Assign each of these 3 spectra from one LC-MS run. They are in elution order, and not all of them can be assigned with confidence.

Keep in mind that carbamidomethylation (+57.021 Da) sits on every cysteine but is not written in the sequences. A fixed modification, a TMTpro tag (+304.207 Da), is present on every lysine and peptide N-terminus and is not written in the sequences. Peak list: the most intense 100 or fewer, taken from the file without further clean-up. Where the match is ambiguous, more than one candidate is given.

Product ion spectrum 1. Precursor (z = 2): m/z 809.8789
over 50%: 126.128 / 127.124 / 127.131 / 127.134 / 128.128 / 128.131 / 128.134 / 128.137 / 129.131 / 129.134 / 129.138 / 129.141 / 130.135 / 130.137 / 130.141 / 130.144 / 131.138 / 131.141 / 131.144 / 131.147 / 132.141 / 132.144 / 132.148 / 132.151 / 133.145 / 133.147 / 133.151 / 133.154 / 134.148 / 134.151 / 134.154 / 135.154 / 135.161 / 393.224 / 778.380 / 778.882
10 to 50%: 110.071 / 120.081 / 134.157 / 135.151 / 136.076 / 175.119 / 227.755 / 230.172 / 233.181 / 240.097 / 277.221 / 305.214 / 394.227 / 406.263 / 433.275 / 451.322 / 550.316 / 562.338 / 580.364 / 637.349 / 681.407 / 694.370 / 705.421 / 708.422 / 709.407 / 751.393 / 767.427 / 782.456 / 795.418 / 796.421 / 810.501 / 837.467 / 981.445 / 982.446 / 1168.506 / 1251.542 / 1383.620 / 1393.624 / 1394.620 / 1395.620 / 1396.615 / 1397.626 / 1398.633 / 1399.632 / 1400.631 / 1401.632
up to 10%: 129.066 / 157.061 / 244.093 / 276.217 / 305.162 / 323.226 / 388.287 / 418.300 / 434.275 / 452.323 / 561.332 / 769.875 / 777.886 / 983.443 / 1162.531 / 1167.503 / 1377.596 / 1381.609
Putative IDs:
1. M[+15.9949]ADNEVMDAFR (prob. 90%)
PTMs: oxidation on M1
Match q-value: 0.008
From protein: Transcriptional adapter 3 (TADA3, O75528)
Order not shown by the fragments: A2-D3, N4-D8, A9-F10
Marked peaks:
120.081  imm F
126.128  reporter
127.124  reporter
127.131  reporter
127.134  reporter
128.128  reporter
128.131  reporter
128.134  reporter
128.137  reporter
129.131  reporter
129.134  reporter
129.138  reporter
129.141  reporter
130.135  reporter
130.137  reporter
130.141  reporter
130.144  reporter
131.138  reporter
131.141  reporter
131.144  reporter
131.147  reporter
132.141  reporter
132.144  reporter
132.148  reporter
132.151  reporter
133.145  reporter
133.147  reporter
133.151  reporter
133.154  reporter
134.148  reporter
134.151  reporter
134.154  reporter
134.157  reporter
135.151  reporter
135.154  reporter
135.161  reporter
175.119  y1+
305.162  y2-NH3+
305.214  intact tag
393.224  y3+
394.227  y3+ 13C
981.445  y8+
1162.531  b8-CH4SO+
1167.503  y10+
1168.506  y10+ 13C

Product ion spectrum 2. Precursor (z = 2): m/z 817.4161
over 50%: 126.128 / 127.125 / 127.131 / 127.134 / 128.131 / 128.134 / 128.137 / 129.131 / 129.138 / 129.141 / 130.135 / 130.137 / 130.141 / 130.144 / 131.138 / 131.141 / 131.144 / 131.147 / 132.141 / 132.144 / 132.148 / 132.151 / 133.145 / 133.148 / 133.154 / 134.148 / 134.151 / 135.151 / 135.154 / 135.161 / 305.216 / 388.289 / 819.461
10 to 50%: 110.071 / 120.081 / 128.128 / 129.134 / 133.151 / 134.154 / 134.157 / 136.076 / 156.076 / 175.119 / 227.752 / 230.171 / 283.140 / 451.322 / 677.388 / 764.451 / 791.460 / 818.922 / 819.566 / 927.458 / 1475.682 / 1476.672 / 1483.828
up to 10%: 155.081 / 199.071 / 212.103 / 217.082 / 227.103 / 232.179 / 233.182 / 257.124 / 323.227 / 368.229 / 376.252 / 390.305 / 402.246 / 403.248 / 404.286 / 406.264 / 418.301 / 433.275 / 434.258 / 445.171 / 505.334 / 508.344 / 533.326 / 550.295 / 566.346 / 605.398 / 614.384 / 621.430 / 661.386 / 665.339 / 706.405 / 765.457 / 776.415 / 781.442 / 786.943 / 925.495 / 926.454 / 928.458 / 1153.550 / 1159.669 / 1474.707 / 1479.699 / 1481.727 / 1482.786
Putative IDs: no peptide assigned

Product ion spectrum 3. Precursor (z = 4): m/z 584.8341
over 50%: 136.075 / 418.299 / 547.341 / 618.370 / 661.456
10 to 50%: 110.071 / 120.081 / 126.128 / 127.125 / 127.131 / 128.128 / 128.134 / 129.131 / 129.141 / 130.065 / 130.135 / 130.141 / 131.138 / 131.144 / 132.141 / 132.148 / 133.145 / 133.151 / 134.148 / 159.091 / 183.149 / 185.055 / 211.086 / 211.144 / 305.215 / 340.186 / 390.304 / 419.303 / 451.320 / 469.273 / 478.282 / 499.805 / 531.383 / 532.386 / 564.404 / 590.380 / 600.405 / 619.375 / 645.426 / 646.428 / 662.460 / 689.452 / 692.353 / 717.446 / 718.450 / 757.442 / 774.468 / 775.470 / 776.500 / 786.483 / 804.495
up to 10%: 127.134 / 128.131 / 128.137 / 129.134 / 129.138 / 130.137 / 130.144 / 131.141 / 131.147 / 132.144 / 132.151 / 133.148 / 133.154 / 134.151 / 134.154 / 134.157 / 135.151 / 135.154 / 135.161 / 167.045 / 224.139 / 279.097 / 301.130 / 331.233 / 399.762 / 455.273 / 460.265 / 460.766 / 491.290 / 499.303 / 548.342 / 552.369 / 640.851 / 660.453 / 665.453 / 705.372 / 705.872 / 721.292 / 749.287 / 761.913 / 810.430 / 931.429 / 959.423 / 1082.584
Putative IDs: no peptide assigned

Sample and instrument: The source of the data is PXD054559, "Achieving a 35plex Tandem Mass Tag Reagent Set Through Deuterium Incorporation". Material from Homo sapiens was analysed. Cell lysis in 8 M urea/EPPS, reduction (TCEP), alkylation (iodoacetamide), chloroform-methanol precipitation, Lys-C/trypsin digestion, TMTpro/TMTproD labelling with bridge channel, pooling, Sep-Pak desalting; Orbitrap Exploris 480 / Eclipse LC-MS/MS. Experimental condition: material: cells. Enzyme used for proteolysis: trypsin. The data were collected using HCD fragmentation.